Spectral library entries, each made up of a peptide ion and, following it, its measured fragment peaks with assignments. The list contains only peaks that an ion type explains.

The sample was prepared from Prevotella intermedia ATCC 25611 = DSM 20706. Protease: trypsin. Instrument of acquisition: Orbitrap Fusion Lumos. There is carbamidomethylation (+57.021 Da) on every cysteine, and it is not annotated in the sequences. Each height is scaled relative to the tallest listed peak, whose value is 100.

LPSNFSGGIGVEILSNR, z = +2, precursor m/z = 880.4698
157.097 = 4 <int. GV> / 175.119 = 11 <y1> / 183.149 = 17 <a2> / 185.092 = 8 <int. PS> /
202.082 = 6 <int. SN> / 211.144 = 15 <b2> / 280.166 = 3 <b3-H2O> / 281.124 = 8 <int. PSN-H2O> /
289.162 = 4 <y2> / 298.176 = 6 <b3> / 299.135 = 18 <int. PSN> / 331.140 = 3 <int. SNF-H2O> /
349.150 = 3 <int. SNF> / 376.194 = 18 <y3> / 394.209 = 3 <b4-H2O> / 412.219 = 12 <b4> /
446.203 = 14 <int. PSNF> / 489.278 = 18 <y4> / 531.293 = 15 <a5> / 533.235 = 5 <int. PSNFS> /
542.263 = 3 <b5-NH3> / 559.287 = 8 <b5> / 602.362 = 17 <y5> / 646.318 = 3 <b6> /
731.404 = 23 <y6> / 743.336 = 5 <b8-NH3> / 760.362 = 8 <b8> / 814.922 = 4 <y16-H2O++> /
815.417 = 6 <y16-NH3++> / 823.928 = 23 <y16++> / 830.473 = 9 <y7> / 845.453 = 4 <a9> /
871.467 = 4 <parent-H2O++> / 871.959 = 8 <parent-NH3++> / 873.445 = 3 <b9> / 887.494 = 71 <y8> /
1000.578 = 17 <y9> / 1057.600 = 24 <y10> / 1114.620 = 64 <y11> / 1158.581 = 4 <b12> /
1183.641 = 4 <y12-H2O> / 1201.652 = 100 <y12> / 1348.720 = 34 <y13> / 1462.764 = 16 <y14> /
1531.783 = 4 <y15-H2O> / 1532.774 = 6 <y15-NH3> / 1549.794 = 39 <y15> / 1646.845 = 4 <y16>
Reliability: very high, 99%

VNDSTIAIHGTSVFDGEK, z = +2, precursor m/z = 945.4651
129.102 = 8 <y1-H2O> / 130.086 = 7 <y1-NH3> / 147.112 = 13 <y1> / 197.091 = 5 <b2-NH3> /
214.118 = 10 <b2> / 230.077 = 6 <int. ND> / 329.145 = 15 <b3> / 333.177 = 31 <y3> /
416.176 = 6 <b4> / 448.203 = 10 <y4> / 499.214 = 19 <b5-H2O> / 517.222 = 6 <b5> /
538.755 = 8 <y10++> / 595.273 = 21 <y5> / 612.298 = 6 <b6-H2O> / 630.306 = 5 <b6> /
683.337 = 10 <b7-H2O> / 694.339 = 7 <y6> / 701.346 = 7 <b7> / 781.378 = 14 <y7> /
838.902 = 5 <y16++> / 882.418 = 8 <y8> / 895.932 = 7 <y17++> / 921.428 = 7 <y9-H2O> /
936.456 = 8 <parent-H2O++> / 939.441 = 64 <y9> / 951.487 = 11 <b9> / 1008.514 = 5 <b10> /
1058.488 = 15 <y10-H2O> / 1076.499 = 100 <y10> / 1189.582 = 34 <y11> / 1242.615 = 6 <y12-H2O> /
1260.619 = 62 <y12> / 1277.652 = 7 <b13-H2O> / 1295.660 = 5 <b13> / 1373.701 = 16 <y13> /
1442.723 = 4 <b14> / 1474.746 = 7 <y14> / 1557.741 = 7 <b15> / 1561.772 = 6 <y15>
Reliability: very high, 99%

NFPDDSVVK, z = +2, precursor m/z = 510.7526
84.080 = 2 <immonium K-NH3> / 87.055 = 2 <a1> / 88.039 = 5 <immonium D> / 120.080 = 35 <immonium F> /
129.102 = 8 <y1-H2O> / 130.086 = 5 <y1-NH3> / 147.113 = 12 <y1> / 185.091 = 1 <int. PD-CO> /
213.087 = 2 <int. PD> / 234.124 = 100 <a2> / 245.092 = 2 <b2-NH3> / 246.181 = 4 <y2> /
262.118 = 11 <b2> / 328.114 = 10 <int. PDD> / 345.249 = 2 <y3> / 380.198 = 34 <y7++> /
401.202 = 1 <int. DSVV> / 415.145 = 7 <int. PDDS> / 432.282 = 6 <y4> / 514.214 = 13 <int. PDDSV> /
547.308 = 9 <y5> / 613.282 = 8 <int. PDDSVV> / 662.335 = 16 <y6> / 741.375 = 2 <y7-H2O> /
759.388 = 94 <y7>
Reliability: very high, 99%